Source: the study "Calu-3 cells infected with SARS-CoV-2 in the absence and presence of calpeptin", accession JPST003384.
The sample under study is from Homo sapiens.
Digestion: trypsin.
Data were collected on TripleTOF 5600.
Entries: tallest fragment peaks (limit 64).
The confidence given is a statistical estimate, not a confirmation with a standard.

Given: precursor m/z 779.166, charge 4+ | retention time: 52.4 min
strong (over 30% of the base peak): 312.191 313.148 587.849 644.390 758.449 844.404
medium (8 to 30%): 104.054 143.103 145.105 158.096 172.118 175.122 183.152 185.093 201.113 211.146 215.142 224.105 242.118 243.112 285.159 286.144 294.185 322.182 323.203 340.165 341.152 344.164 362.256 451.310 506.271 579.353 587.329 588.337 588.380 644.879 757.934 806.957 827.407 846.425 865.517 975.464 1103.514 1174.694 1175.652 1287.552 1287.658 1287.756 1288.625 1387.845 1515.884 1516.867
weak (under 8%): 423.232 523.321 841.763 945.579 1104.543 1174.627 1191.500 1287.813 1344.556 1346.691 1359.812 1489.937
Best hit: [iTRAQ8plex]-RLLQETELVEPLTPSGAMPNQAQMR 0.90
PTMs: an iTRAQ 8-plex tag on the N-terminus; Formula: C126[13C]7H225N38[15N]O42S2; Monoisotopic mass: 3112.6316 Da; Cleavages seen: 9 of 24; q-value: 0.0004; Order not shown by the fragments: R1-T6, V9-E10, L12-S15, G16-A17, P19-M24
Explained peaks: 104.054 (imm. M), 158.096 (y1-NH3), 175.122 (y1), 224.105 (int. PSG-H2O), 242.118 (int. PSG), 286.144 (int. TPS), 340.165 (int. PNQ), 523.321 (b6++), 587.849 (b7++), 644.390 (b8++), 758.449 (b10++), 806.957 (b11++), 827.407 (y7-NH3), 844.404 (y7), 975.464 (y8), 1103.514 (y10), 1174.694 (b7), 1175.652 (b19-NH3++), 1287.756 (b8), 1515.884 (b10)